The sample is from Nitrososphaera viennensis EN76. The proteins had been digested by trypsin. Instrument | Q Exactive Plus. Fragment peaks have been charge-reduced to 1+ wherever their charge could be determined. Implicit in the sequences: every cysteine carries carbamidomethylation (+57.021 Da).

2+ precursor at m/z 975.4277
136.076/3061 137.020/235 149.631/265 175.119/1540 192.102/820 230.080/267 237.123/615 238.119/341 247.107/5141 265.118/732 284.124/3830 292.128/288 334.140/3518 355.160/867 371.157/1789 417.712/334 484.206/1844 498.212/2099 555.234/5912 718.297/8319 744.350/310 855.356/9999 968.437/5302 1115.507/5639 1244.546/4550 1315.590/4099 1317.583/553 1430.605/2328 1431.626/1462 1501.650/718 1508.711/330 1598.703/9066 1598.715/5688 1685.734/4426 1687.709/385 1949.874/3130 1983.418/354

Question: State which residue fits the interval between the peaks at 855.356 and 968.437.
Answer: The observed gap, 113.081, agrees with the residue mass of leucine or isoleucine (L/I), 113.084.

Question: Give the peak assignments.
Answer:
136.076: Imm-Y
175.119: y1
237.123: a2
247.107: b2-H2O
265.118: b2
284.124: internal PAD
334.140: b3-H2O
355.160: internal PADA
371.157: internal SPAD
484.206: internal PADAE
498.212: y3
555.234: y4
718.297: y5
855.356: y6
968.437: y7
1115.507: y8
1244.546: y9
1315.590: y10
1430.605: y11
1501.650: y12
1598.703: y13
1685.734: y14

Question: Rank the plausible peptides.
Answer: YTSPADAEFLHYGYCR, probability 0.99

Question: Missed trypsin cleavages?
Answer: Missed sites: 0.